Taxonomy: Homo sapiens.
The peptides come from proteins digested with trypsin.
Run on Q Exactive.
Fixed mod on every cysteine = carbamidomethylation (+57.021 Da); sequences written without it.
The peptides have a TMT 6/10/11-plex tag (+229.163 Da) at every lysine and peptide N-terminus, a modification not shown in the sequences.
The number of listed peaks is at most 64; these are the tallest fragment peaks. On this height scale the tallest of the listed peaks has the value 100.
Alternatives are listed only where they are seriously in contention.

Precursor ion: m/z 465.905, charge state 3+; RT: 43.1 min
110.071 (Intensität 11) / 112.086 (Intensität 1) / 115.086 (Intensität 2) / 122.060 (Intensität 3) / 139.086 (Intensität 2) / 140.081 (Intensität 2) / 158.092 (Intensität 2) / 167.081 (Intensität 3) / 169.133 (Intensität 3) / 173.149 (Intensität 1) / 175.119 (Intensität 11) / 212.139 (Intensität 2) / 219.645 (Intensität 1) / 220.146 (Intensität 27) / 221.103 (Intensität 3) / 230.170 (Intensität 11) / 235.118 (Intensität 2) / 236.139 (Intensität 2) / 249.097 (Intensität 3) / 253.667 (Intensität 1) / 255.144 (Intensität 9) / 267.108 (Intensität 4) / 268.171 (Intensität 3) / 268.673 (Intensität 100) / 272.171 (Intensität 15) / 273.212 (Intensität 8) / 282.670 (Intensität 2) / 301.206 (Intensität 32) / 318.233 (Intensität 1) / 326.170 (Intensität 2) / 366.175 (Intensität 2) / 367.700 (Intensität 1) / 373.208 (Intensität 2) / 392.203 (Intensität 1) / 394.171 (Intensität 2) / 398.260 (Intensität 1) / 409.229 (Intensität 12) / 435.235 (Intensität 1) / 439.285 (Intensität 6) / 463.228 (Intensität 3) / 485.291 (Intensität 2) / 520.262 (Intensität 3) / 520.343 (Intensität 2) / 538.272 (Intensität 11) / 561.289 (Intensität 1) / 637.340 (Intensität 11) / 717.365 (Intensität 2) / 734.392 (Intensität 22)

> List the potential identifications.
{"APS[+79.9663]PPVEHPR": "99%"}

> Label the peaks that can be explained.
imm. H (110.07); imm. R-NH3 (112.09); y1-NH3 (158.09); y1 (175.12); cleaved tag (230.17); int. HP (235.12); int. EH-H2O (249.10); y2-NH3 (255.14); int. EH (267.11); y2 (272.17); a1 (273.21); b1 (301.21); int. PVE (326.17); int. VEH (366.18); y6²⁺ (367.70); y3-NH3 (392.20); b2 (398.26); y3 (409.23); int. PVEH (463.23); y4-H2O (520.26); y4 (538.27); y5 (637.34); y6-NH3 (717.37); y6 (734.39)

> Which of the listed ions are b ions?
b1 and b2.

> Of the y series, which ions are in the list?
y1, y2, y3, y4, y5 and y6.

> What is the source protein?
Proline and serine-rich protein 2 (PROSER2, Q86WR7), residues 177 to 186.